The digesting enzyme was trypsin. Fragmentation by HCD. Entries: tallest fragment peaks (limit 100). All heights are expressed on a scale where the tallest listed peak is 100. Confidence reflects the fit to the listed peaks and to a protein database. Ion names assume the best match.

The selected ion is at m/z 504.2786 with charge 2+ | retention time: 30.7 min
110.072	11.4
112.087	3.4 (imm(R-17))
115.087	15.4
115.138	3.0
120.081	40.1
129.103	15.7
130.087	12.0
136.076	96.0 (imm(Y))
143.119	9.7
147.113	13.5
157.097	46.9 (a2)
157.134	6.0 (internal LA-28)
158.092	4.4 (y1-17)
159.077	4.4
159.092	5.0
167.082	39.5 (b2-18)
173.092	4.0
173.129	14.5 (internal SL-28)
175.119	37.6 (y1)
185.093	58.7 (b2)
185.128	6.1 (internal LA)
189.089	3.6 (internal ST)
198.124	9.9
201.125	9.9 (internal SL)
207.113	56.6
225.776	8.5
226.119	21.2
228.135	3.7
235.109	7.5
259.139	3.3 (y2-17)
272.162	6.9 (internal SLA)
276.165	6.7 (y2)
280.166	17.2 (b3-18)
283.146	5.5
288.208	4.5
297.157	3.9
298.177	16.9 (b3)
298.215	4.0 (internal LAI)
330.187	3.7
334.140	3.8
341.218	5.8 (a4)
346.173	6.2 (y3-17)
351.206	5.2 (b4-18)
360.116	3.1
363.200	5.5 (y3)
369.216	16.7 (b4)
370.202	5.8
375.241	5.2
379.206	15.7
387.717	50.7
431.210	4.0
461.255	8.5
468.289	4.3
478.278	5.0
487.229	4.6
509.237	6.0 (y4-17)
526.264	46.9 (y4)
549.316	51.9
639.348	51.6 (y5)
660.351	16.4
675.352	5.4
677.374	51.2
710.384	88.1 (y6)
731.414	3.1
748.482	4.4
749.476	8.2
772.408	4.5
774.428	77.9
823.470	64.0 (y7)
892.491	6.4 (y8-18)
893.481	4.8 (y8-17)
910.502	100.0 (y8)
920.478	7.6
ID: PSLAIYSTR
Confidence in the match: about even
Could also be: PSLALYSTR [about even]
Measured neutral mass: 1006.543 Da